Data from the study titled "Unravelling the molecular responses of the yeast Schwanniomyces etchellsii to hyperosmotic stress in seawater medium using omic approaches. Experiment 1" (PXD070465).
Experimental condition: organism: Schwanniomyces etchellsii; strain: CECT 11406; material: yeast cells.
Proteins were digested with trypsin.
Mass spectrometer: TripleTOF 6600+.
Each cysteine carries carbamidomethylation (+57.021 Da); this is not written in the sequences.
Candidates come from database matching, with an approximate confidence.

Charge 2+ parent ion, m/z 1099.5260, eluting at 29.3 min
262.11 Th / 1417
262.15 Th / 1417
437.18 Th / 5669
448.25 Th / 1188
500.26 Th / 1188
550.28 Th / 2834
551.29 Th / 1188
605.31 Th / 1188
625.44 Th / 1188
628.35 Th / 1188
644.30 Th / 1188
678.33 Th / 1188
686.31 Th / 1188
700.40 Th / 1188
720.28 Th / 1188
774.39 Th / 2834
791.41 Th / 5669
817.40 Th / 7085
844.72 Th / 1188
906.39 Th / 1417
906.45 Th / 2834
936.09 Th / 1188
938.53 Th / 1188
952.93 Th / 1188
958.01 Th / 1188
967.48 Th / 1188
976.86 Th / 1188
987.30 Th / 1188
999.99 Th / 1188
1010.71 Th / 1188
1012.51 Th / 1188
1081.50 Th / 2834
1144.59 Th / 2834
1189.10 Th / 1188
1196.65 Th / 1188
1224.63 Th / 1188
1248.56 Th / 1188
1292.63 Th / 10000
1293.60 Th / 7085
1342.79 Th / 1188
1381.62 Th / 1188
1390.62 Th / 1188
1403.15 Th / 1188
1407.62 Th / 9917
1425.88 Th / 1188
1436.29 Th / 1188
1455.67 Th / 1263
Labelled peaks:
262.15  y2 +SR
817.40  y7
1081.50  y9 +YT
1292.63  y11 +PN
1407.62  y12 +D
437.18  b3 +YCI
550.28  b4 +L
678.33  b5 +Q
791.41  b6 +I
906.45  b7 +D
1381.62  b11
1390.62  y12-NH3
774.39  b6-NH3
Best hit: YCILQIDPNYTPDTLESR (prob. 90%)
Modifications: only the fixed ones
Molecular formula: C96H148N24O33S
Precursor mass error: +0.6 ppm
Precursor neutral mass: 2197.037 Da
Residues whose order the peaks leave open: Y1-I3, P8-N9, Y10-T11, P12-E16, S17-R18